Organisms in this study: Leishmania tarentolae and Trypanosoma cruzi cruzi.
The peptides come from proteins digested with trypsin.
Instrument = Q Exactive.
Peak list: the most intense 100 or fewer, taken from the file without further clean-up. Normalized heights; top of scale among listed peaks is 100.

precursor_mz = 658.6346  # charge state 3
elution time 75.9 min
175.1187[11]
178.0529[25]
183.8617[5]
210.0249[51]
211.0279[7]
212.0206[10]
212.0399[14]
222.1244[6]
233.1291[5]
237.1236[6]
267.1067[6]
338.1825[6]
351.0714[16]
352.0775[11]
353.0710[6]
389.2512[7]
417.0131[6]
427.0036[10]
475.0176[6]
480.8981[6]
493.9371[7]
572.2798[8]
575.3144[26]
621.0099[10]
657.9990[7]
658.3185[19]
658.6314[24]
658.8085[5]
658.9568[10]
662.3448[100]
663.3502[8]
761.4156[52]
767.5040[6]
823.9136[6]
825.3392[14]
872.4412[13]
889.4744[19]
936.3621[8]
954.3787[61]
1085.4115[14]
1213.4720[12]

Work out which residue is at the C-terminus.
R (arginine).

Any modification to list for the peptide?
None.

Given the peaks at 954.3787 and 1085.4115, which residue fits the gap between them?
It works out to 131.0328, which fits methionine (M) (residue mass 131.0405).

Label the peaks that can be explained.
ion	m/z
y(1)	175.12
y(3)	389.25
y(5)	575.31
y(6)	662.34
y(7)	761.42
y(8)	889.47
b(7)	825.34
b(8)	954.38
b(9)	1085.41
b(10)	1213.47
y(8)-NH3	872.44
b(8)-H2O	936.36
prec+++	658.63
y(6) M+1	663.35

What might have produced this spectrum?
{"ELHTNDDEMQVSGETLR": "99%"}

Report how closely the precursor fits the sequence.
Taking 658.6338 as the calculated m/z, the error equals +1.2 ppm.

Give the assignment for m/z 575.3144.
Identity of m/z 575.3144: y(5) - the last 5 residues (GETLR), charge 1+.

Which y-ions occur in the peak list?
y1, y3, y5, y6, y7 and y8.